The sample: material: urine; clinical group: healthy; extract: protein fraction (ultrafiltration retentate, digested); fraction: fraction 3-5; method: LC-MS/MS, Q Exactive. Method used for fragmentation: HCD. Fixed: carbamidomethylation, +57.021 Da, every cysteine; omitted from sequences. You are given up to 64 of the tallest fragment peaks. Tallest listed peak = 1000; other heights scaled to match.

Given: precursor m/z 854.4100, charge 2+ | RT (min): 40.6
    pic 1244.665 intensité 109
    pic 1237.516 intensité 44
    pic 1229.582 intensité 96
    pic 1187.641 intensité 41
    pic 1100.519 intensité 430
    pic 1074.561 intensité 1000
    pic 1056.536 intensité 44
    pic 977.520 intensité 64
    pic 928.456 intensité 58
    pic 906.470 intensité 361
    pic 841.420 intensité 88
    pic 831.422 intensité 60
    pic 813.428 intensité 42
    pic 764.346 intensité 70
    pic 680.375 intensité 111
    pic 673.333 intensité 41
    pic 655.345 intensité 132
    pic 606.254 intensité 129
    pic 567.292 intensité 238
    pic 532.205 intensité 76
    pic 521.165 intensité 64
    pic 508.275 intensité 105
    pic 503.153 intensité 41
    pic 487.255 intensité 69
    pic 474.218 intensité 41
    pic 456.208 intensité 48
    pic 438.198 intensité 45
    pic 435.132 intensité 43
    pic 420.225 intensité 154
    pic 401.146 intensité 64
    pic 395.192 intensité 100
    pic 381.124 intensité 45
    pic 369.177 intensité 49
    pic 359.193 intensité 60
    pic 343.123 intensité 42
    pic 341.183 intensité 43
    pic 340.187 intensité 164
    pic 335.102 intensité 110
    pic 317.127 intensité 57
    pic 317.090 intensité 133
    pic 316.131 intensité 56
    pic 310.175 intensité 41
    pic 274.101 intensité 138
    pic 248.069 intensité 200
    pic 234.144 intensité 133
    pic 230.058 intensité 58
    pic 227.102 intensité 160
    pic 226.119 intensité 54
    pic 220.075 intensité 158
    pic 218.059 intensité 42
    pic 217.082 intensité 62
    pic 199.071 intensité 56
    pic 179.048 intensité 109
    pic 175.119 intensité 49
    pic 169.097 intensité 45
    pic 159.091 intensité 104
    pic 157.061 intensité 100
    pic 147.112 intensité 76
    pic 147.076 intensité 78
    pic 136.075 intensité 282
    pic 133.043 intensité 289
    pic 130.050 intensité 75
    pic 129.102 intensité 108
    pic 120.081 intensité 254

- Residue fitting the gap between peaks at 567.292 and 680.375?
  The interval measures 113.083 and matches leucine or isoleucine (L/I), residue mass 113.084.

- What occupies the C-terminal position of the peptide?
  K = lysine.

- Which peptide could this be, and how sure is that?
  CSSEGLPAPEIFWSK, probability 99%

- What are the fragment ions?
  147.11 y1; 234.14 y2; 420.23 y3; 567.29 y4; 680.38 y5; 906.47 y7; 1074.56 y9; 1187.64 y10; 1244.67 y11; 248.07 b2; 335.10 b3; 521.17 b5; 129.10 y1-H2O; 230.06 b2-H2O; 317.09 b3-H2O; 503.15 b5-H2O; 133.04 a1; 220.08 a2; 169.10 internal PA; 199.07 internal SE-H2O; 217.08 internal SE; 227.10 internal PE; 274.10 internal SEG; 340.19 internal PEI; 395.19 internal PAPE; 487.26 internal PEIF; 508.28 internal PAPEI; 655.35 internal PAPEIF; 673.33 internal PEIFW; 120.08 Imm-F; 159.09 Imm-W